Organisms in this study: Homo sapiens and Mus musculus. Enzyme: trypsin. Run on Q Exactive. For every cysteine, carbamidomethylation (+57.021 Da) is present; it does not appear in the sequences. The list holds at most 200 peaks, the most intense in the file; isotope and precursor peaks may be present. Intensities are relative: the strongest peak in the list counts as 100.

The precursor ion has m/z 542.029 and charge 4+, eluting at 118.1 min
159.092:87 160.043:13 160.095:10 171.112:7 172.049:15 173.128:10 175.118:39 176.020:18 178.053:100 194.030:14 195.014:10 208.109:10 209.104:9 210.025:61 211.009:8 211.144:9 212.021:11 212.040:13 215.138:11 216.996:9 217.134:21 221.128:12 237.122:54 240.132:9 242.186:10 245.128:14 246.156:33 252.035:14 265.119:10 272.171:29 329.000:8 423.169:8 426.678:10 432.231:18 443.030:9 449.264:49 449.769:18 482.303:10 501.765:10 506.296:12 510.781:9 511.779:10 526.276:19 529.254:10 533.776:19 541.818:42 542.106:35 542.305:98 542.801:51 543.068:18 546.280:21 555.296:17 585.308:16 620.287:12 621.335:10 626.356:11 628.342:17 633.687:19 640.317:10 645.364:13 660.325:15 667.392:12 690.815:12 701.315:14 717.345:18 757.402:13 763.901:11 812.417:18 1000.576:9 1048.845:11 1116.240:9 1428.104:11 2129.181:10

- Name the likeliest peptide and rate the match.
  TYKLKPGTMIEWGNNWAR (99%)

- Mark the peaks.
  {"159.092": "imm(W)", "160.095": "imm(W) isotope", "175.118": "y1", "208.109": "y3-NH3^2+", "237.122": "a2", "246.156": "y2", "265.119": "b2", "432.231": "y3", "501.765": "b9-H2O^2+", "506.296": "b4", "510.781": "b9^2+", "529.254": "y4-NH3", "546.280": "y4", "660.325": "y5", "717.345": "y6"}

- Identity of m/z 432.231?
  Assignment for m/z 432.231: y3, i.e. the last 3 residues (WAR), charge 1+.

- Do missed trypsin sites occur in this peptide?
  Number missed: 1, directly after K3.

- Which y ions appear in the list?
  y1, y2, y3, y4, y5 and y6.

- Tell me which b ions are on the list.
  b2, b4 and b9.